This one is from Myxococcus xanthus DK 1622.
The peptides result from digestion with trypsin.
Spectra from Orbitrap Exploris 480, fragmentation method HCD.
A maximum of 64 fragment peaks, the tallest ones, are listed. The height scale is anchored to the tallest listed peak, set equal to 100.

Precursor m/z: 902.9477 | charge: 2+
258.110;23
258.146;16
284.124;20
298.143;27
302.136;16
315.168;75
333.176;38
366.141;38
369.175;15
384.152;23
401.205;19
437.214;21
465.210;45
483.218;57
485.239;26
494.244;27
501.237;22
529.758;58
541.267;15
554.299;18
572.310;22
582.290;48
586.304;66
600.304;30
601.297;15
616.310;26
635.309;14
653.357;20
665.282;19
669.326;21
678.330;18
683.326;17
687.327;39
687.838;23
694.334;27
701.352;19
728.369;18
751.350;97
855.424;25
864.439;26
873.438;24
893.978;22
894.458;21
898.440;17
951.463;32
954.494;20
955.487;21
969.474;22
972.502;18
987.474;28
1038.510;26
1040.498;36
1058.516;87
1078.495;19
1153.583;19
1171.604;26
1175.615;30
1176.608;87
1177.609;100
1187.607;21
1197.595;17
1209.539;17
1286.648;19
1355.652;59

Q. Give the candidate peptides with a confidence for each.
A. EQGSVVTNTAAIDSVVGTG
Probability correct: 99%

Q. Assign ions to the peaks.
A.
333.176: y4
258.110: b2
501.237: b5
600.304: b6
701.352: b7
987.474: b10
1058.516: b11
1171.604: b12
1286.648: b13
315.168: y4-H2O
616.310: y7-H2O
972.502: y11-H2O
1187.607: y13-H2O
384.152: b4-H2O
483.218: b5-H2O
582.290: b6-H2O
898.440: b9-H2O
969.474: b10-H2O
1040.498: b11-H2O
1153.583: b12-H2O
1355.652: b14-H2O
572.310: a6
894.458: precursor-NH3^2
258.146: int(VGT)
284.124: int(DSV-H2O)
302.136: int(DSV)
401.205: int(DSVV)
Likely interfering peptide: GGGGSFGYSYGGGSGGGFSASSLGGGFGGGSR/3 at m/z 902.39, with y8 694.334, y9 751.350, y10 864.439, y12 1038.510